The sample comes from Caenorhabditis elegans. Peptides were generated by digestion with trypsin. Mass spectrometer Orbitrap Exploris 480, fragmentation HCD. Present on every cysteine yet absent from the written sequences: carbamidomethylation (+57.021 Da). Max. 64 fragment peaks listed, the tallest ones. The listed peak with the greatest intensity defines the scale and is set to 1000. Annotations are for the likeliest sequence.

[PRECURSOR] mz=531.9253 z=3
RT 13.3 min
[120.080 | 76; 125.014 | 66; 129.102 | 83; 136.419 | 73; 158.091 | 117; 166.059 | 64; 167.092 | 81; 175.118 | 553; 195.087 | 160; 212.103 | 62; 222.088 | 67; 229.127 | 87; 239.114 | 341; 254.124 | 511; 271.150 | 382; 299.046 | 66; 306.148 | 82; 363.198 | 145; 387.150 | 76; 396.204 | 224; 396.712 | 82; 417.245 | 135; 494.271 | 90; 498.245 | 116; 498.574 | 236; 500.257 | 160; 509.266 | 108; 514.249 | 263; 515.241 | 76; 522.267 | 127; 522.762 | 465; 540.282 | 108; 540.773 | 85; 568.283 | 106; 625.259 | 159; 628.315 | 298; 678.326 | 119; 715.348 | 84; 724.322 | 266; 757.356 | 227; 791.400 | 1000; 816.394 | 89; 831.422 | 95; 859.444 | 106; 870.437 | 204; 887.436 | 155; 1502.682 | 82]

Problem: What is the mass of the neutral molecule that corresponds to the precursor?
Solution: It is 1592.754 Da, since (m/z − 1.00728) × 3 gives that value.

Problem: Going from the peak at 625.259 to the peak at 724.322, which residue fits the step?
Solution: For a gap of 99.063, the match is valine (V), with residue mass 99.068.

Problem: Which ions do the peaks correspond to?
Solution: y1 (175.12), y3 (363.20), y4 (500.26), y5 (628.32), y6 (757.36), y7 (870.44), y11 2+ (678.33), b2 (239.11), b5 (625.26), b6 (724.32), y1-NH3 (158.09), y5-NH3 2+ (306.15), y9-H2O 2+ (540.28), y9-NH3 2+ (540.77), EEQ internal (387.15)

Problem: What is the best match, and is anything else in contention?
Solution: THEEQVLEQHTSR [secure, 99%]

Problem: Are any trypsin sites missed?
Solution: No missed sites.

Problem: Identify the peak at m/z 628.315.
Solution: The ion at m/z 628.315 is y5, corresponding to the last 5 residues (QHTSR), charge 1+.

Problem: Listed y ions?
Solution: y1, y3, y4, y5, y6, y7 and y11.

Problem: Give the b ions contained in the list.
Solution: b2, b5 and b6.